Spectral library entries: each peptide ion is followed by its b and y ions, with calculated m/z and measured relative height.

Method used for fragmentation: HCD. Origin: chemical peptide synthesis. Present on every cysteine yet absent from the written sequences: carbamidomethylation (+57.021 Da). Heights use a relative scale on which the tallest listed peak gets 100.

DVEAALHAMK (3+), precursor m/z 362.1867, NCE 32
147.1128 90 y1
215.1026 39 b2
243.6283 36 y4²⁺
278.1533 44 y2
300.1703 32 y5²⁺
335.6889 33 y6²⁺
349.1904 84 y3
371.2074 20 y7²⁺
486.2493 100 y4
599.3334 41 y5
670.3705 48 y6
741.4076 19 y7
870.4502 3 y8

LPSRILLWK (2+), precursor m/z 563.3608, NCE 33
147.1128 46 y1
211.1441 8 b2
284.1843 2 b5²⁺
333.1921 39 y2
340.7263 7 b6²⁺
397.2683 2 b7²⁺
446.2762 8 y3
454.2773 8 b4
490.3080 4 b8²⁺
506.8188 62 y8²⁺
559.3602 2 y4
567.3613 11 b5
672.4443 2 y5
680.4454 47 b6
793.5294 100 b7
828.5454 1 y6
915.5775 13 y7
979.6088 36 b8
1012.6302 27 y8

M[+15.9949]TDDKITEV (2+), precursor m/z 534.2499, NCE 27
118.0863 100 y1
247.1288 42 y2
249.0903 57 b2
348.1765 42 y3
411.1891 21 b7²⁺
475.7104 61 b8²⁺
479.1442 14 b4
589.3555 9 y5
607.2392 25 b5
704.3825 29 y6
720.3232 62 b6
819.4094 99 y7
821.3710 78 b7
920.4571 41 y8
950.4135 99 b8

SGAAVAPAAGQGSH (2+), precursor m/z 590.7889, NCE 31
145.0608 6 b2
156.0768 69 y1
216.0979 38 b3
287.1350 46 b4
362.6723 12 y8²⁺
386.2034 24 b5
398.1908 5 y9²⁺
457.2405 14 b6
485.2103 12 y5
556.2474 12 y6
627.2845 7 y7
724.3373 100 y8
795.3744 58 y9
881.4476 6 b11
894.4428 15 y10

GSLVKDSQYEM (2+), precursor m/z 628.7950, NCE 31
145.0608 6 b2
150.0583 93 y1
258.1448 28 b3
279.1009 22 y2
357.2133 20 b4
408.2165 11 b8²⁺
442.1642 10 y3
485.3082 5 b5
489.7482 6 b9²⁺
554.2695 4 b10²⁺
600.3351 16 b6
687.3672 13 b7
815.4258 100 b8
900.3768 31 y7
978.4891 45 b9
999.4452 20 y8
1107.5317 25 b10

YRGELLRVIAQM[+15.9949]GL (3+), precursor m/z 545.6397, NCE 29
132.1019 13 y1
189.1234 25 y2
336.1588 10 y3
444.7561 3 b7²⁺
464.2173 1 y4
494.2903 3 b8²⁺
506.2358 1 b4
550.8324 22 b9²⁺
586.3510 39 b10²⁺
650.3802 100 b11²⁺
723.8979 49 b12²⁺
752.4086 46 b13²⁺

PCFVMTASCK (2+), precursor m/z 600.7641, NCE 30
147.1128 37 y1
258.0907 100 b2
307.1435 22 y2
394.1755 30 y3
405.1591 40 b3
465.2126 19 y4
504.2275 22 b4
552.2377 8 y9²⁺
566.2603 37 y5
635.2680 9 b5
697.3008 66 y6
796.3692 58 y7
943.4376 99 y8
1103.4683 60 y9

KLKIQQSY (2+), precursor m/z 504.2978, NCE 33
182.0812 100 y1
242.1863 34 b2
269.1132 95 y2
306.2156 7 b5²⁺
370.2449 8 b6²⁺
370.2813 9 b3
397.1718 13 y3
413.7609 22 b7²⁺
483.3653 14 b4
525.2303 9 y4
611.4239 23 b5
739.4825 30 b6
766.4094 40 y6
826.5145 21 b7
879.4935 43 y7

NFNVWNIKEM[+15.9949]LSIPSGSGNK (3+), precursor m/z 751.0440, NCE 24
147.1128 4 y1
262.1186 46 b2
323.6614 21 y7²⁺
376.1616 24 b3
380.2034 3 y8²⁺
462.2307 3 y5
475.2299 27 b4
549.2627 3 y6
573.2905 2 b9²⁺
646.3155 100 y7
646.8082 6 b10²⁺
661.3093 8 b5
682.3480 16 y13²⁺
703.3503 2 b11²⁺
738.8900 9 y14²⁺
746.8663 6 b12²⁺
759.3995 11 y8
775.3522 2 b6
795.9114 23 y15²⁺
803.4083 1 b13²⁺
846.4316 18 y9
888.4363 8 b7
888.9511 79 y16²⁺
938.4853 18 y17²⁺
959.5156 6 y10
995.5068 51 y18²⁺
1016.5312 2 b8
1145.5739 2 b9
1235.5936 4 y12
1292.6093 2 b10

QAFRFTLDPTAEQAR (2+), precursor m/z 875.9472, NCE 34
175.1190 10 y1
200.1030 4 b2
246.1561 2 y2
347.1714 2 b3
374.2146 8 y3
503.2725 4 b4
574.2944 1 y5
650.3409 1 b5
772.3948 100 y7
864.4727 2 b7
887.4218 5 y8
979.4996 75 b8
1000.5058 3 y9
1101.5535 5 y10
1177.6000 1 b10
1248.6372 7 b11
1377.6797 4 b12
1576.7754 1 b14

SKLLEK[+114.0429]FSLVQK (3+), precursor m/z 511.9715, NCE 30
147.1128 40 y1
216.1343 42 b2
244.1656 5 y4²⁺
275.1714 29 y2
329.2183 25 b3
374.2398 45 y3
407.2451 7 b6²⁺
442.3024 20 b4
480.7793 5 b7²⁺
482.2847 28 y7²⁺
487.3239 33 y4
546.8060 8 y8²⁺
571.3450 24 b5
574.3559 100 y5
580.8373 5 b9²⁺
603.3481 21 y9²⁺
659.8901 11 y10²⁺
721.4243 70 y6
813.4828 20 b6
963.5622 7 y7
1092.6047 6 y8

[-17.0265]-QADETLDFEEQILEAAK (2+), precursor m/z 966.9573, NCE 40
147.1128 68 y1
183.0764 36 b2
218.1499 52 y2
289.1870 80 y3
298.1034 100 b3
418.2296 69 y4
427.1460 41 b4
528.1936 88 b5
531.3137 75 y5
641.2777 9 b6
644.3978 22 y6
756.3046 10 b7
772.4564 11 y7
901.4989 20 y8
903.3730 3 b8
1030.5415 14 y9
1177.6100 13 y10
1292.6368 16 y11
1405.7209 5 y12

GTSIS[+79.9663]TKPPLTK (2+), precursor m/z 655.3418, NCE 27
147.1128 24 y1
159.0764 7 b2
246.1084 5 b3
248.1605 21 y2
458.2973 8 y4
476.2492 9 y8²⁺
555.3501 100 y5
576.3073 19 y10²⁺
683.4450 9 y6
755.3335 14 b7
784.4927 16 y7
951.4911 17 y8